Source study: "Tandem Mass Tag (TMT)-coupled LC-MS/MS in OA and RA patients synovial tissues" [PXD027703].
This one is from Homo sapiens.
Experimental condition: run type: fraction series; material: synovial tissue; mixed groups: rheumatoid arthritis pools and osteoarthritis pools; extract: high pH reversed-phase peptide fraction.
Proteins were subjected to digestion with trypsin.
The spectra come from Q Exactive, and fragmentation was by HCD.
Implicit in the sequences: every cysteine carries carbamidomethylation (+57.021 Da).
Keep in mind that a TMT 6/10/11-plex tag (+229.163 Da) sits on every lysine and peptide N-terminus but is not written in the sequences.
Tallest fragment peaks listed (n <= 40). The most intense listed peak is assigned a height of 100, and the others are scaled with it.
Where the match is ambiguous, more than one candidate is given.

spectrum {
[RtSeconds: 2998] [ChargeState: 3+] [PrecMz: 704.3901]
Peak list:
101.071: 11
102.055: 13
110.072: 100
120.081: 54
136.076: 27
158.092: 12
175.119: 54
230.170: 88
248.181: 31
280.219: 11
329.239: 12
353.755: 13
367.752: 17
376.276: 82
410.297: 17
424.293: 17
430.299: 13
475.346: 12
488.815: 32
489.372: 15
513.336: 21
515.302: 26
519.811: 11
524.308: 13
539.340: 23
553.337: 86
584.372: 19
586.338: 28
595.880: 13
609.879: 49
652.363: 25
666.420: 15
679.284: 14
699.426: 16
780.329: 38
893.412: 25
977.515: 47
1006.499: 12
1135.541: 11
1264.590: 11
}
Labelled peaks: y1 (175.119); y5 (679.284); y6 (780.329); y7 (893.412); y8 (1006.499); y9 (1135.541); y10 (1264.590); b2(2+) (367.752); b3(2+) (424.293); b4(2+) (488.815); b5(2+) (553.337); b6(2+) (609.879); b7(2+) (666.420); y1-NH3 (158.092); imm Q (101.071); imm E (102.055); imm F (120.081); tag ion (230.170)
ID: KFLEELLTTQCDR
P(correct): 99%
Modified residues: only the fixed ones
Chemical formula: C87[13C]8H157N21[15N]2O28S
Error: -0.6 ppm
Share of listed intensity explained: 49%
Bond coverage: 8 of 12
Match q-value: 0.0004
Protein match: Myosin regulatory light chain 11 (MYL11, Q96A32)
Location: 118-130
Protein's organism: Homo sapiens
Precursor neutral mass: 2110.148 Da
Stretches of unproven order: K1-F2, T9-D12